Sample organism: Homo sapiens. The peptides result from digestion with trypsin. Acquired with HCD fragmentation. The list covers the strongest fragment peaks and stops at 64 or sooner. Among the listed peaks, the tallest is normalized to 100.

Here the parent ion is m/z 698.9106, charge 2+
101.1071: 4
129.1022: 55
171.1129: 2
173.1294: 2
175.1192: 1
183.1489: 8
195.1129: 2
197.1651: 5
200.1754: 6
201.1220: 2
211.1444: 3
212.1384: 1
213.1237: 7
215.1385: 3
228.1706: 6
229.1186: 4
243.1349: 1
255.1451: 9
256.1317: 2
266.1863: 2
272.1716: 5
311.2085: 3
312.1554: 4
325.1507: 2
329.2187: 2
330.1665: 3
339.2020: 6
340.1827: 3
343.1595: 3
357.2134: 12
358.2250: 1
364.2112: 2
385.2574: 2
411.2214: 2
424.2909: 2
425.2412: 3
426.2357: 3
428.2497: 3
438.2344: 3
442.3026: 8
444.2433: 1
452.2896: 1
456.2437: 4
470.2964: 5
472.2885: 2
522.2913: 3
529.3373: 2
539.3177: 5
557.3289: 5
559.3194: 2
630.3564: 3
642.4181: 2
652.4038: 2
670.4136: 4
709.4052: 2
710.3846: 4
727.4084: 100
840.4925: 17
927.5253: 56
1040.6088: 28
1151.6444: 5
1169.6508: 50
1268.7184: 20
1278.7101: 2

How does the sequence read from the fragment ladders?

With a charge of 2+, the precursor at m/z 698.9106 amounts to 1395.807 Da as a neutral molecule.

y-ion ladder, read starting at the C-terminus, from H2O plus a proton (19.018):
y1 175.1192: +156.1014 = R
y2 272.1716: +97.0524 = P
y3 385.2574: +113.0858 = L/I
y4 472.2885: +87.0311 = S
y5 559.3194: +87.0309 = S
y6 630.3564: +71.0370 = A
y7 727.4084: +97.0520 = P
y8 840.4925: +113.0841 = L/I
y9 927.5253: +87.0328 = S
y10 1040.6088: +113.0835 = L/I
y11 1169.6508: +129.0420 = E
y12 1268.7184: +99.0676 = V
Step from the last y ion to MH+: 128.10 = K

b ions read from the N-terminal end; the starting point is a proton (1.007):
b2 228.1706: +227.1633 = a gap that could be K + V
b3 357.2134: +129.0428 = E
b4 470.2964: +113.0830 = L/I
b5 557.3289: +87.0325 = S
b6 670.4136: +113.0847 = L/I

Sequence matched: KVEISIPASSLPR (theoretical mass 1395.809 Da). Note that the steps do not separate L from I.

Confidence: firm, 99%
Annotation: y7 727.4084, y9 927.5253, y11 1169.6508, y10 1040.6088, y12 1268.7184, y8 840.4925, b3 357.2134, y2-17 255.1451, a4 442.3026, b2 228.1706, b3-18 339.2020, a2 200.1754, b5 557.3289, b4 470.2964, y2 272.1716, y11-18 1151.6444, b5-18 539.3177, int. EIS-18 312.1554, y7-17 710.3846, int. VE 229.1186, b6 670.4136, int. PASSL 456.2437, a1 101.1071, b2-17 211.1444, y6 630.3564, int. EIS 330.1665, b3-17 340.1827, int. PASS 343.1595, int. EI-28 215.1385, a6 642.4181, y7(2+) 364.2112, int. IS 201.1220, a5 529.3373, a3 329.2187, b6-18 652.4038, y5 559.3194, y7-18 709.4052, int. IS-28 173.1294, y4 472.2885, y3 385.2574, int. EI 243.1349, y1 175.1192, b4-18 452.2896